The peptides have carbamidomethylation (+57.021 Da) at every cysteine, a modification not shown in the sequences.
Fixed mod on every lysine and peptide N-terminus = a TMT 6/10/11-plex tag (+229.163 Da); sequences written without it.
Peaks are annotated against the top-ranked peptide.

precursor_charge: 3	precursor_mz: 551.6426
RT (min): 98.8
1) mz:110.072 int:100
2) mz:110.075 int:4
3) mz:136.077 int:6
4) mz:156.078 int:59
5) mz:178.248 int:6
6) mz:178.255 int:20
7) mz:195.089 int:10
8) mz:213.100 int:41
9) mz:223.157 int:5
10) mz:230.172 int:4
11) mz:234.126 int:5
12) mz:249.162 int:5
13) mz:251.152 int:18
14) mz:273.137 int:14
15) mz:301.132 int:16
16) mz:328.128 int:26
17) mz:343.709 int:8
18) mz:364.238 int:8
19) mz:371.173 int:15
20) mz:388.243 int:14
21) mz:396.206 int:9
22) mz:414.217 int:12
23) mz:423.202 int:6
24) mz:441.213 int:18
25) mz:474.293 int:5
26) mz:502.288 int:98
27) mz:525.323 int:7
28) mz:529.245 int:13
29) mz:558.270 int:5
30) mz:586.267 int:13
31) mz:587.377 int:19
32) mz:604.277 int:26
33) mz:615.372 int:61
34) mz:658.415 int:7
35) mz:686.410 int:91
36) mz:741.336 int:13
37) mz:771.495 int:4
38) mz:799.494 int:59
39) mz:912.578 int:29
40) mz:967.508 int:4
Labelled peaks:
| m/z | ion |
|---|---|
| 110.07 | imm. H |
| 136.08 | imm. Y |
| 156.08 | y1 |
| 195.09 | y2-18 |
| 213.10 | y2 |
| 223.16 | int LH-28 |
| 230.17 | whole tag |
| 251.15 | int LH |
| 273.14 | int HY-28 |
| 301.13 | int HY |
| 328.13 | y3 |
| 364.24 | int LLH |
| 371.17 | y6^2 |
| 388.24 | b2 |
| 414.22 | int LHY |
| 423.20 | y4-18 |
| 441.21 | y4 |
| 474.29 | a3 |
| 502.29 | b3 |
| 525.32 | b8^2 |
| 529.25 | int HYLD |
| 586.27 | y5-18 |
| 587.38 | a4 |
| 604.28 | y5 |
| 615.37 | b4 |
| 658.42 | a5 |
| 686.41 | b5 |
| 741.34 | y6 |
| 771.50 | a6 |
| 799.49 | b6 |
| 912.58 | b7 |
| 967.51 | y8 |
Putative IDs:
  SANIALLHYLDGH, probability 99%
Molecular formula: C72[13C]4H118N19[15N]O21
Theoretical neutral mass: 1651.8885 Da
Error: +10.6 ppm
Bonds covered: 11 of 12
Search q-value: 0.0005
Species: Desulfitobacterium hafniense

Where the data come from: The sample analysed here came from Desulfitobacterium hafniense DCB-2. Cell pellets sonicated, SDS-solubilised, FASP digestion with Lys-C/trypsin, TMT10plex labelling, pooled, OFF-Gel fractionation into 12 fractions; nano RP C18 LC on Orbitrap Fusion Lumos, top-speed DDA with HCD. Sample details: strain: DCB-2; material: cells; extract: OFF-Gel peptide fraction; fraction: 08. The proteins had been digested by trypsin. Note that the data were acquired on Orbitrap Fusion Lumos with HCD fragmentation.